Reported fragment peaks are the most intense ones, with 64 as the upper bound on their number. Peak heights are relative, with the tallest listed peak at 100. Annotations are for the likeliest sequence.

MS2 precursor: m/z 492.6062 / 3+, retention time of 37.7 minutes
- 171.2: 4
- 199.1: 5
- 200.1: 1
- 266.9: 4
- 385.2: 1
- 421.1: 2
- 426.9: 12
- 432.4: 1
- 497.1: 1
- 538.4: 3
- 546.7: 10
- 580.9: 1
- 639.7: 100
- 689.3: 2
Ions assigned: 266.9 y_2²⁺ +K[TMT6plex]R, 546.7 y_7²⁺, 639.7 y_8²⁺ +W, 426.9 y_8³⁺, 689.3 y_9²⁺ +V, 199.1 b_2 +VV, 385.2 b_3 +W, 171.2 a_2
ID: VVWVEESDK[TMT6plex]R 0.99
Mods: a TMT 6/10/11-plex tag on K9
Precursor error: -1.0 ppm
Explained intensity: 93%
Backbone bonds with an ion: 4 of 9
Protein: ATP-dependent RNA helicase DDX3X (DDX3X, O00571)
Taxon: Homo sapiens

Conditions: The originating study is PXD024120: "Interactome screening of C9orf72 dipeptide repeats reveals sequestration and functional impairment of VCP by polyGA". The sample was taken from Homo sapiens. The study maps the proximity interactomes of the five C9orf72 dipeptide repeat proteins (polyGA, polyGR, polyPR, polyPA, polyGP; 125 repeats) fused to BioID2 and overexpressed in HEK293T cells, compared with BioID2 alone. Biotinylated proteins were pulled down with streptavidin and quantified in triplicate by TMT multiplexing, and the polyGA–VCP interaction was followed up. Biotin labelling of BioID2-DPR expressing HEK293T cells, streptavidin bead pull-down, on-bead trypsin digestion, C18 desalting, TMT labelling; 50 cm EASY-spray column, Orbitrap Fusion Lumos, MultiNotch MS3. Sample conditions: strain: HEK293T; material: cells; extract: streptavidin pull-down of biotinylated proteins; mixed conditions: BioID2 alone, BioID2-polyGP, -polyGA, -polyPA, -polyGR, -polyPR, pools. Protein digestion was performed with trypsin. MS/MS on Orbitrap Fusion Lumos, fragmentation by CID. MS2 resolution: low (0.5 m/z tolerance).